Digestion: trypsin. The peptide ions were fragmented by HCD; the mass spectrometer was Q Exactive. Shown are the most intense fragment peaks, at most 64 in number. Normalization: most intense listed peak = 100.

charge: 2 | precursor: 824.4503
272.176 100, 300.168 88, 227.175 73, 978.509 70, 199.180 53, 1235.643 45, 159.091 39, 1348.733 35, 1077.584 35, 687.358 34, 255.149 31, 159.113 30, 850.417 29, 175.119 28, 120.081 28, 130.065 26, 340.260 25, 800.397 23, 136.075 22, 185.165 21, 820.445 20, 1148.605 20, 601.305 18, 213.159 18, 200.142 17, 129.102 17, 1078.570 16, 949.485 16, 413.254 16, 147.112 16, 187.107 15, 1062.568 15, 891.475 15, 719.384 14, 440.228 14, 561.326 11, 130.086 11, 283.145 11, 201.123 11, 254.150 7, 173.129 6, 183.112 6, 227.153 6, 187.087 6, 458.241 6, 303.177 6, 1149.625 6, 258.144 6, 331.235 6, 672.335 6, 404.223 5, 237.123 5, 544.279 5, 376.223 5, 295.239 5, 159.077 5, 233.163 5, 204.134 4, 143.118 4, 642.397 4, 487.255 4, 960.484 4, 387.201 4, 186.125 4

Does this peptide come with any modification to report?
Nope.

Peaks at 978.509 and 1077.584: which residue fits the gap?
The two peaks differ by 99.075; this matches valine (V), residue mass 99.068.

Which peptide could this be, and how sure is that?
WLLSAVSATGTTEALK - almost certain

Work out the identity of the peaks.
147.112	y1
331.235	y3
561.326	y5
719.384	y7
820.445	y8
891.475	y9
978.509	y10
1077.584	y11
1148.605	y12
1235.643	y13
1348.733	y14
300.168	b2
413.254	b3
129.102	y1-18
130.086	y1-17
960.484	y10-18
272.176	a2
159.077	internal SA
159.113	internal VS-28
173.129	internal LS-28
183.112	internal LS-18
187.107	internal VS
199.180	internal LL-28
201.123	internal LS
227.175	internal LL
258.144	internal SAV
159.091	Imm-W

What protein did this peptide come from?
Uncharacterized protein (VIT2, H0Z847), residues 364 to 379.

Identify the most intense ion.
Peak at m/z 272.176, assigned a2: the first 2 residues (WL), charge 1+, minus CO.

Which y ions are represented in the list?
y1, y3, y5, y7, y8, y9, y10, y11, y12, y13 and y14.

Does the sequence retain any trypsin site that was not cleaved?
Zero missed sites.